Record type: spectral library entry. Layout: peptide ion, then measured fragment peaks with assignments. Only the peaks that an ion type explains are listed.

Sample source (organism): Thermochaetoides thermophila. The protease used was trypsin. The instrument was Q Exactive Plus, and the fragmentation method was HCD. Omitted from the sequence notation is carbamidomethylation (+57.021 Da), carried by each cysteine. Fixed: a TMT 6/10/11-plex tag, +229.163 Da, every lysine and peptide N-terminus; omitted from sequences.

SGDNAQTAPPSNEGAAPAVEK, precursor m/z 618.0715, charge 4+
{141.102, 21} (int(AP-CO))
{169.097, 35} (int(AP))
{185.092, 5} (int(PS))
{230.170, 23} (cleaved tag)
{240.134, 7} (int(AAP))
{268.165, 5} (int(PAV))
{282.144, 7} (int(PPS))
{376.275, 47} (y_1)
{386.742, 34} (y_5++)
{396.186, 10} (int(PPSN))
{487.309, 8} (y_2-H2O)
{489.250, 22} (b_3)
{505.318, 75} (y_2)
{525.231, 18} (int(PPSNE))
{582.252, 18} (int(PPSNEG))
{603.294, 71} (b_4)
{604.386, 57} (y_3)
{646.336, 13} (a_5)
{674.331, 59} (b_5)
{675.424, 36} (y_4)
{748.402, 72} (y_13++)
{772.477, 100} (y_5)
{802.391, 29} (b_6)
{843.513, 18} (y_6)
{875.440, 6} (a_7)
{885.426, 13} (b_7-H2O)
{903.439, 24} (b_7)
{946.485, 11} (a_8)
{956.465, 27} (b_8-H2O)
{971.570, 10} (y_8)
{974.474, 57} (b_8)
Probability: 99%

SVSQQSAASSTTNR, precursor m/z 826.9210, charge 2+
{112.086, 15} (imm. R-NH3)
{158.092, 13} (y_1-NH3)
{175.119, 87} (y_1)
{230.170, 100} (cleaved tag)
{289.207, 14} (a_1)
{317.202, 45} (b_1)
{388.275, 24} (a_2)
{416.270, 25} (b_2)
{503.302, 25} (b_3)
{631.363, 20} (b_4)
{718.354, 24} (y_7-H2O)
{759.418, 28} (b_5)
{807.393, 15} (y_8)
{817.923, 60} (precursor-H2O++)
{818.417, 67} (precursor-NH3++)
{846.453, 21} (b_6)
{894.431, 31} (y_9)
{917.488, 24} (b_7)
{988.528, 24} (b_8)
{1022.489, 18} (y_10)
{1150.549, 28} (y_11)
{1237.579, 48} (y_12)
{1336.637, 22} (y_13)
{1478.718, 19} (b_13)
Probability: 99%

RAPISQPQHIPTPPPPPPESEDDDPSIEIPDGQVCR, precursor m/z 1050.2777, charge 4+
{110.071, 8} (imm. H)
{141.102, 5} (int(AP-CO))
{167.081, 5} (int(PS-H2O))
{169.097, 10} (int(AP))
{175.119, 8} (y_1)
{185.092, 8} (int(PS))
{230.170, 13} (cleaved tag)
{335.149, 5} (y_2)
{416.193, 5} (y_7++)
{427.219, 9} (int(PSIE))
{554.325, 6} (b_8++)
{584.003, 5} (b_14+++)
{619.299, 33} (y_5)
{622.857, 38} (b_9++)
{679.399, 49} (b_10++)
{727.924, 5} (b_11++)
{734.327, 6} (y_6)
{769.445, 16} (b_12-H2O++)
{778.451, 23} (b_12++)
{814.348, 5} (y_7-NH3)
{831.378, 100} (y_7)
{875.504, 12} (b_14++)
{882.536, 7} (b_6)
{924.028, 8} (b_15++)
{943.475, 6} (b_24+++)
{944.462, 18} (y_8)
{972.560, 5} (b_16++)
{1073.504, 25} (y_9)
{1107.645, 6} (b_8)
{1186.594, 6} (y_10)
{1244.707, 5} (b_9)
{1357.801, 13} (b_10)
{1370.675, 14} (y_12)
{1414.711, 7} (b_24++)
{1555.891, 6} (b_12)
Probability: 99%

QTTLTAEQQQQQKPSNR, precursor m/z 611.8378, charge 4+
{145.097, 12} (int(TA-CO))
{173.092, 16} (int(TA))
{175.119, 16} (y_1)
{201.087, 13} (int(AE))
{230.170, 39} (cleaved tag)
{240.098, 25} (int(EQ-H2O))
{257.124, 13} (int(QQ))
{258.109, 7} (int(EQ))
{358.229, 19} (b_1)
{415.756, 23} (y_5++)
{441.267, 11} (b_2-H2O)
{456.221, 13} (y_4-NH3)
{459.277, 28} (b_2)
{473.247, 80} (y_4)
{479.786, 21} (y_6++)
{532.330, 9} (a_3)
{535.303, 12} (y_7-NH3++)
{542.313, 38} (b_3-H2O)
{543.815, 33} (y_7++)
{560.325, 100} (b_3)
{598.835, 9} (y_8-H2O++)
{599.331, 24} (y_8-NH3++)
{607.845, 54} (y_8++)
{645.415, 10} (a_4)
{655.401, 10} (b_4-H2O)
{662.869, 9} (y_9-H2O++)
{663.364, 30} (y_9-NH3++)
{671.875, 52} (y_9++)
{673.411, 70} (b_4)
{727.392, 46} (y_10-NH3++)
{735.904, 60} (y_10++)
{756.447, 39} (b_5-H2O)
{774.457, 56} (b_5)
{791.419, 19} (y_11-H2O++)
{791.918, 25} (y_11-NH3++)
{800.425, 54} (y_11++)
{827.430, 13} (y_12-NH3++)
{830.505, 8} (y_5)
{835.943, 49} (y_12++)
{845.493, 36} (b_6)
{877.956, 16} (y_13-NH3++)
{886.468, 37} (y_13++)
{943.008, 8} (y_14++)
{974.536, 33} (b_7)
{1102.590, 8} (b_8)
Probability: 99%